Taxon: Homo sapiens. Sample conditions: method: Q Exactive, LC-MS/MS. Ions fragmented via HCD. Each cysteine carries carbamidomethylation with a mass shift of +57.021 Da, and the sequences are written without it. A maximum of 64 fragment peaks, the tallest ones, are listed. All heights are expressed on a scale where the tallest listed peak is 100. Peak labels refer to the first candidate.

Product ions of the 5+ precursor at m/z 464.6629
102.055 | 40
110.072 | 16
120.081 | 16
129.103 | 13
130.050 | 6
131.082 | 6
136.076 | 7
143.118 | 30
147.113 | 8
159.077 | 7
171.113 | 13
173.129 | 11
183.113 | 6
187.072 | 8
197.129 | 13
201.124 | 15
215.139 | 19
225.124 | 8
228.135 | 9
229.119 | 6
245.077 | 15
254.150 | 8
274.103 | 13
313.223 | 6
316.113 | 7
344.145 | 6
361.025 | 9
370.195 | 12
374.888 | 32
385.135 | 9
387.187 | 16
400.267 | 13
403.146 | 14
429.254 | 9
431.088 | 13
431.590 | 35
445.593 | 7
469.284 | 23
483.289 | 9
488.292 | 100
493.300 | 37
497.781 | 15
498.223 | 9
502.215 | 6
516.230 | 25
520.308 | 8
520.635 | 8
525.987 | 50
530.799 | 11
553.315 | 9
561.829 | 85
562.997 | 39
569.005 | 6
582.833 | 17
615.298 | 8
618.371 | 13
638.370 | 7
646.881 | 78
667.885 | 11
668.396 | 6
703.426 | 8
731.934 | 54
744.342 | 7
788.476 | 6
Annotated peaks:
- y1 +K, 147.113
- y7^2+, 400.267
- y9^2+ +GE, 493.300
- y10^2+ +H, 561.829
- y10^3+, 374.888
- y11^2+ +I, 618.371
- y12^2+ +G, 646.881
- y12^3+, 431.590
- y13^2+ +L, 703.426
- y13^3+, 469.284
- y14^2+ +G, 731.934
- y14^3+, 488.292
- y15^2+ +L, 788.476
- y15^3+, 525.987
- y16^3+ +E, 569.005
- b2 +LS, 201.124
- b4 +AD, 387.187
- b5 +E, 516.230
- b6 +V, 615.298
- b7 +E, 744.342
- y1-H2O, 129.103
- y10-NH3^2+, 553.315
- y12-NH3^2+, 638.370
- b2-H2O, 183.113
- b3-H2O, 254.150
- b5-H2O, 498.223
- a2, 173.129
- int(SA-CO), 131.082
- int(LG-CO), 143.118
- int(SA), 159.077
- int(LG), 171.113
- int(AD), 187.072
- int(GLG), 228.135
- int(EV), 229.119
- int(DE), 245.077
- int(SAD), 274.103
- int(ADE), 316.113
- int(DEV), 344.145
- int(SADE), 403.146
- immonium E, 102.055
- immonium H, 110.072
ID: LSADEVELGLGIHGEAGVRRIK
Confidence: 99%
Modified residues: none; Molecular formula: C100H171N31O32; Mass error: +3.2 ppm; Intensity explained: 77%; Protein match: Triokinase/FMN cyclase (TKFC, Q3LXA3); Location: 209-230; Protein's organism: Homo sapiens; Precursor neutral mass: 2318.278 Da; Order taken from the database: L1-S2, A3-D4, G14-E15, A16-I21